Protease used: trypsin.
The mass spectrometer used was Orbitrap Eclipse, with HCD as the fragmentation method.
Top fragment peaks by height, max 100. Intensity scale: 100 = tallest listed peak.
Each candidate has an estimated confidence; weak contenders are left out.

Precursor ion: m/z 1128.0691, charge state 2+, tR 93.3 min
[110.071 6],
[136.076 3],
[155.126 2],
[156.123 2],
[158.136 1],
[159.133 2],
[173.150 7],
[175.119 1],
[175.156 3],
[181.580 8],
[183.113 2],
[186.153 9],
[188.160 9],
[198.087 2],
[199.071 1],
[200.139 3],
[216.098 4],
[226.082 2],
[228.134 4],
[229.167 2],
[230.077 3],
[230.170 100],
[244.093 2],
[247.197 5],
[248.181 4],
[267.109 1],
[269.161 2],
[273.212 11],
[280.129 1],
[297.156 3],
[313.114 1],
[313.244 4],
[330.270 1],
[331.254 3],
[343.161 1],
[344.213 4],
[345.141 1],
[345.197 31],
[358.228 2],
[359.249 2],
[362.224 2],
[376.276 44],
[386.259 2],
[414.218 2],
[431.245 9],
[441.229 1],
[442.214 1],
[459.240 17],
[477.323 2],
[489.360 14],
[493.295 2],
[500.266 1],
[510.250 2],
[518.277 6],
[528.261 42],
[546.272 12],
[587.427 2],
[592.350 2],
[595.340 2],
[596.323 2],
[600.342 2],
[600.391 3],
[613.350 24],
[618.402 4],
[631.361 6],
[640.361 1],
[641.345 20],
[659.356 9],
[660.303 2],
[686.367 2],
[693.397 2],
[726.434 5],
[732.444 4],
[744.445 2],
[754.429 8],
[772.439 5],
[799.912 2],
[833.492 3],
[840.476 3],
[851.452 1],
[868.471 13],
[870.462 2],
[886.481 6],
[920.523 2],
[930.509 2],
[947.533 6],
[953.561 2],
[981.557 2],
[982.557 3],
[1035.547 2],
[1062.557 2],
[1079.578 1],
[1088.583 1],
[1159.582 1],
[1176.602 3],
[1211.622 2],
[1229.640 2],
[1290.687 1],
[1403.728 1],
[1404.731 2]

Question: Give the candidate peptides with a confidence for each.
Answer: {"[TMT6plex]-DNS[Phospho]IININDNTNEIK[TMT6plex]": 0.99}

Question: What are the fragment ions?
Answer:
y1	376.28
y2	489.36
y3	618.40
y4	732.44
y5	833.49
y6	947.53
y7	1062.56
y8	1176.60
y10	1403.73
b1	345.20
b2	459.24
y1-17	359.25
y3-18	600.39
y6-17	930.51
y8-17	1159.58
b2-18	441.23
b2-17	442.21
b3-98	528.26
b4-98	641.35
b5-98	754.43
b6-98	868.47
b7-98	981.56
a2	431.25
int(IND)	343.16
int(TNE)	345.14
intact tag	230.17
y10 isotope	1404.73